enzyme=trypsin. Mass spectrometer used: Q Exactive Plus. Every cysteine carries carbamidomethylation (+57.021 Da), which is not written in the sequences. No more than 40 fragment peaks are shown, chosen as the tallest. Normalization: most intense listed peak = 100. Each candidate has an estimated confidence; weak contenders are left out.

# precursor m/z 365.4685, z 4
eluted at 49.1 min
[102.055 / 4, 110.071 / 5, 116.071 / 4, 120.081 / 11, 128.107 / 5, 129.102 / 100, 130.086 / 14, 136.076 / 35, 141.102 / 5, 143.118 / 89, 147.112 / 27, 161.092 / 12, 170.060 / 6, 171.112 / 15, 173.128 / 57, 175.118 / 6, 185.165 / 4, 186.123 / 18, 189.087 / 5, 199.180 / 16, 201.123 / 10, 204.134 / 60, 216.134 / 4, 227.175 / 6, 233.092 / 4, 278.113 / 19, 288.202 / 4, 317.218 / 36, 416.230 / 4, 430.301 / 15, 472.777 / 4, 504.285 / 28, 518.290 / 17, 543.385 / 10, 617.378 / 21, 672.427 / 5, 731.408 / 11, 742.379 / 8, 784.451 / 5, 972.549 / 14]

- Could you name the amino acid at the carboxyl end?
  Lysine [K].

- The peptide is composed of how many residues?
  14 amino acid residues.

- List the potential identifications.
  AVTSKGDKELLIGK
Confidence in the match: very strong

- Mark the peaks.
  129.102 = y1-H2O | 143.118 = a2 | 204.134 = y2 | 317.218 = y3 | 147.112 = y1 | 186.123 = y2-H2O | 430.301 = y4 | 171.112 = b2 | 130.086 = y1-NH3 | 543.385 = y5 | 672.427 = y6 | 102.055 = imm(E)

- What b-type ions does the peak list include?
  b2.

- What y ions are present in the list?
  y1, y2, y3, y4, y5 and y6.